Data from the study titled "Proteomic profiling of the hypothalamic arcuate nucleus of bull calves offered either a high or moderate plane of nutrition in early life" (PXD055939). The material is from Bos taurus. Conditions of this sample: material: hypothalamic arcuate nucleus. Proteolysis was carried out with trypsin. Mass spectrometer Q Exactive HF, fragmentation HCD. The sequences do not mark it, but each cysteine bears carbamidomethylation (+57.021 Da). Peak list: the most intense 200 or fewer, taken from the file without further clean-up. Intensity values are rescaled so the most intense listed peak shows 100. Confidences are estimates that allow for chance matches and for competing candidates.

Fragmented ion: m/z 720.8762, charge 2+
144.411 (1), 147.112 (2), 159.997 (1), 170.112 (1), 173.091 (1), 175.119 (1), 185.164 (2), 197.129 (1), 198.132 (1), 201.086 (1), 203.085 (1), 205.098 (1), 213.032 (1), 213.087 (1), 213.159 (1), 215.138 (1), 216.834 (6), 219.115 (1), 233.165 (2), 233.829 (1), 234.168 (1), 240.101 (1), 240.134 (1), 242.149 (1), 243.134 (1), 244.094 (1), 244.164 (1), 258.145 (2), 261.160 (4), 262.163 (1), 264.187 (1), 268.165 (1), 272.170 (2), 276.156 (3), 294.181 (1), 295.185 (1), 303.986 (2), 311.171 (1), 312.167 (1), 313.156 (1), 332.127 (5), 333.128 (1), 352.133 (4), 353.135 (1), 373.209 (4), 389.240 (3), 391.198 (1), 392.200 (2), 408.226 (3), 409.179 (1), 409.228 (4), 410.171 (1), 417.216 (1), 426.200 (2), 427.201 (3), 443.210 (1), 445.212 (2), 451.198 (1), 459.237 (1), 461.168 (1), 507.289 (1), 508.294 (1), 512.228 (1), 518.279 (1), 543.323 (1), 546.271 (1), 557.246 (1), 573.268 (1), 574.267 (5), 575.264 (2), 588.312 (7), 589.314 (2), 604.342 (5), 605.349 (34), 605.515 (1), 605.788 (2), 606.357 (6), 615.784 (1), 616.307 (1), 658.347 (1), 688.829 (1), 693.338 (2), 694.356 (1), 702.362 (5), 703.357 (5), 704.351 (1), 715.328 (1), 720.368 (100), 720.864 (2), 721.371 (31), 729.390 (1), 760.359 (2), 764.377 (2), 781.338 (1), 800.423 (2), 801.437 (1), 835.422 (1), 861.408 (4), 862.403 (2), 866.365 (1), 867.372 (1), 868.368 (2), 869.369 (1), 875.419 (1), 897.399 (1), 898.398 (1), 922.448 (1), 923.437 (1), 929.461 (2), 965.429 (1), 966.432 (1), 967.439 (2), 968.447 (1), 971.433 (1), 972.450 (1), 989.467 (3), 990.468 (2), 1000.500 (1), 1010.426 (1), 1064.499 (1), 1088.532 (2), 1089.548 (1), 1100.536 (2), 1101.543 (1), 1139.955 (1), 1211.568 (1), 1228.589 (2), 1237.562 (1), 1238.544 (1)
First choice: VIQGNEAADTGLPR
Assignment confidence: 0.90
PTMs: none
Molecular formula: C60H101N19O22
Calculated monoisotopic mass: 1439.7369 Da
Intensity explained: 6%
Backbone bonds with an ion: 9 of 13
Protein: Synaptopodin-2 (SYNPO2, A0AAA9SG98)
Position in protein: 266-279
Taxon: Bos taurus
Peak assignments: 1100.536 [y11], 272.170 [y2], 605.788 [y12-H2O++], 800.423 [y8], 185.164 [a2], 392.200 [y8-NH3++], 1228.589 [y12], 929.461 [y9], 658.347 [y6], 729.390 [y7], 1101.543 [y11 isotope], 213.159 [b2], 1211.568 [y12-NH3], 543.323 [y5], 175.119 [y1], 694.356 [b7-H2O]
Probably mixed in: GFM[Oxidation]VQTGDPTGTGR [z=2] - 205.098 [b2], 352.133 [b3], 451.198 [b4], 588.312 [y6], 760.359 [y8], 861.408 [y9], 989.467 [y10], 1088.532 [y11]